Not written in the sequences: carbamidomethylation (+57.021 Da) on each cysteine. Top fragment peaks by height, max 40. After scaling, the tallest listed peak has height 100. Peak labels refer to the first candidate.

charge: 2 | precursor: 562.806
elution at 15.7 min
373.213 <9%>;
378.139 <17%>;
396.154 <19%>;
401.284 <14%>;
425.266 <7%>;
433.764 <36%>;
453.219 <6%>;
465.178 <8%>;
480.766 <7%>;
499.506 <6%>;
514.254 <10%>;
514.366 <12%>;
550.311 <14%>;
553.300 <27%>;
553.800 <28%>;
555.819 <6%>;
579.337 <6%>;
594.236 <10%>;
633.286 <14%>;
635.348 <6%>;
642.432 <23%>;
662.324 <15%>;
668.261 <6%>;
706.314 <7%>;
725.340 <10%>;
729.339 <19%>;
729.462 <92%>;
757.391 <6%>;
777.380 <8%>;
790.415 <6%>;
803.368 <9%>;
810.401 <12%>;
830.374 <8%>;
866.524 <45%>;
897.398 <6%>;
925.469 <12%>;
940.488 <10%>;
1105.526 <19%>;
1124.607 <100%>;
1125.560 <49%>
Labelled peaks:
401.284  y3+ +LIR
514.366  y4+ +L
642.432  y5+ +Q
729.462  y6+ +S
866.524  y7+ +H
433.764  y7++
396.154  b3+ +EEH
378.139  b3-H2O+
465.178  b4-H2O+
706.314  b6-H2O+
553.800  parent-H2O++
1124.607  parent+
Sequences that fit:
- EEHSQLLIR, probability 0.99
Elemental formula: C48H81N15O16
Monoisotopic mass: 1123.5986 Da
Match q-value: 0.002
Species: Mus musculus
Peptide ends: one end was not made by the enzyme
Order taken from the database: L7-R9

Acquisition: The material is from Mus musculus. Experimental condition: material: bone marrow myeloma cells; treatment: immunoprecipitation with anti-YBX1 antibody; extract: YBX1 immunoprecipitate, in-gel trypsin digest. The peptides result from digestion with trypsin. Which instrument and fragmentation? Q Exactive HF and CID.